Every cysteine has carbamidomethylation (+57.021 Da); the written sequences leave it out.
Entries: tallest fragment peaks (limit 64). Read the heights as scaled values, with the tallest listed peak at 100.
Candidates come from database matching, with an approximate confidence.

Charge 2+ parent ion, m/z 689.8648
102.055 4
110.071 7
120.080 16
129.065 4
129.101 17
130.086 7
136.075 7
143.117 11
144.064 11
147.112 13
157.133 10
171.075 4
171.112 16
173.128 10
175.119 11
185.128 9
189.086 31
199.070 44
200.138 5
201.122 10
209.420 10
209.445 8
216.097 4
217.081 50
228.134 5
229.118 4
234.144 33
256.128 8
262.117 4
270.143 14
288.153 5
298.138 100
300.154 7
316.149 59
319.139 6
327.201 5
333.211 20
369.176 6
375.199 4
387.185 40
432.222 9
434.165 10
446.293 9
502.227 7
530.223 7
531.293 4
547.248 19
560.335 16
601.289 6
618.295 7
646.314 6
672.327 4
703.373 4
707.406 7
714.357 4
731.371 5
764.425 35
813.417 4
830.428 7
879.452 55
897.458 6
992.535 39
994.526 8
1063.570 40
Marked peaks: 120.080 = imm(F), 129.101 = y1-H2O, 130.086 = y1-NH3, 143.117 = internal VA-CO, 147.112 = y1, 157.133 = internal AL-CO, 171.112 = internal VA, 173.128 = internal TV-CO, 185.128 = internal AL, 189.086 = a2, 199.070 = b2-H2O, 200.138 = internal NL-CO, 201.122 = internal TV, 217.081 = b2, 228.134 = internal NL, 229.118 = internal LD, 234.144 = y2, 262.117 = internal FN, 288.153 = a3, 298.138 = b3-H2O, 300.154 = internal ALD, 316.149 = b3, 319.139 = internal GFN, 327.201 = internal NLV, 333.211 = y3, 369.176 = b4-H2O, 375.199 = internal FNL, 387.185 = b4, 432.222 = internal GFNL, 434.165 = internal DGFN, 446.293 = y4, 560.335 = y5, 707.406 = y6, 764.425 = y7, 879.452 = y8, 992.535 = y9, 1063.570 = y10
Candidates:
* DTVALDGFNLVSK [0.99]
Elemental formula: C61H99N15O21 | Calculated mass: 1377.7140 Da | Precursor mass error: +0.8 ppm | Share of listed intensity explained: 80% | Cleavages seen: 11 of 12 | Observed mass: 1377.715 Da

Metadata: Enzyme: trypsin. The mass spectrometer was Q Exactive HF-X.